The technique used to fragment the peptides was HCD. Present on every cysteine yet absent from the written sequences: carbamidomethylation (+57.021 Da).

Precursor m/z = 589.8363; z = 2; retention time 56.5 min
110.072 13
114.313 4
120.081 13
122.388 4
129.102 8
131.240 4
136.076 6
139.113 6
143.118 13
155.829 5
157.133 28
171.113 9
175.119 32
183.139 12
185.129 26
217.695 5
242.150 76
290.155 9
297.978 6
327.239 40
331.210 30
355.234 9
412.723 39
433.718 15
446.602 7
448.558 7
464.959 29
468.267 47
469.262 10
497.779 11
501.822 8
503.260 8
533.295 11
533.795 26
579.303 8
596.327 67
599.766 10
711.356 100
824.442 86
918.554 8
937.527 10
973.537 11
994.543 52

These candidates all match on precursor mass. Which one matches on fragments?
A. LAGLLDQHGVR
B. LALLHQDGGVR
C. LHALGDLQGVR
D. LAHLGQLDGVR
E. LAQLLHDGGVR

A
Number of matched b and y ions: 15 for A, 7 for B, 3 for C, 6 for D and 7 for E.

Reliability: 99%
What each peak is: 175.119 = y1, 331.210 = y3, 468.267 = y4, 596.327 = y5, 711.356 = y6, 824.442 = y7, 412.723 = y7++, 937.527 = y8, 469.262 = y8++, 994.543 = y9, 497.779 = y9++, 533.295 = y10++, 185.129 = b2, 242.150 = b3, 355.234 = b4, 579.303 = y5-NH3, 290.155 = y5-NH3++, 157.133 = a2, 327.239 = a4, 143.118 = int(GL-CO), 171.113 = int(GL), 110.072 = Imm-H